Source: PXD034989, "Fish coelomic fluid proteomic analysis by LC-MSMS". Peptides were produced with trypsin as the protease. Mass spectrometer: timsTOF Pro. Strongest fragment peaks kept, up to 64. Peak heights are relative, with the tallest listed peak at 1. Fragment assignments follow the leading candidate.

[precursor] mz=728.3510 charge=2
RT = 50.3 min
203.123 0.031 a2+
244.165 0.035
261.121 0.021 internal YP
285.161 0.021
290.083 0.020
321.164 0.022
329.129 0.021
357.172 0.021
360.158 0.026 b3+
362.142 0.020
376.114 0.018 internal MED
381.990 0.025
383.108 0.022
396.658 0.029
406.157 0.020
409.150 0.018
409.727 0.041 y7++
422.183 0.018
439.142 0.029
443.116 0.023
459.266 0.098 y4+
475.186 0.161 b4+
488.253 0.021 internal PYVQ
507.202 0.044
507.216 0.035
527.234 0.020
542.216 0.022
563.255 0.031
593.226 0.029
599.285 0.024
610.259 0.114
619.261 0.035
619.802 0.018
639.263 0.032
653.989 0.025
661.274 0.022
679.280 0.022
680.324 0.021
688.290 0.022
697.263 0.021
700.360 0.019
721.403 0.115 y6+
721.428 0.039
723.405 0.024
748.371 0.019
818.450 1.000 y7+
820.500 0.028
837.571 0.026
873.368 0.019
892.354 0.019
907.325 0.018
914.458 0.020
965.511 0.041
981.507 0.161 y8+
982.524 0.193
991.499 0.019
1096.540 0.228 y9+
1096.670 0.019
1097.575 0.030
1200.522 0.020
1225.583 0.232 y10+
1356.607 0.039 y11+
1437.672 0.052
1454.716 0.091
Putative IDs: {"VMEDYPYVQGVR": 0.99}
Precursor mass error: +0.7 ppm; Intensity explained: 58%; Bonds covered: 7 of 11; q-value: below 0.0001; From protein: Alpha-2-macroglobulin-like (LOC115206172, A0A673Z9L2); Precursor neutral mass: 1454.687 Da; Residues whose order the peaks leave open: Y7-V8, Q9-R12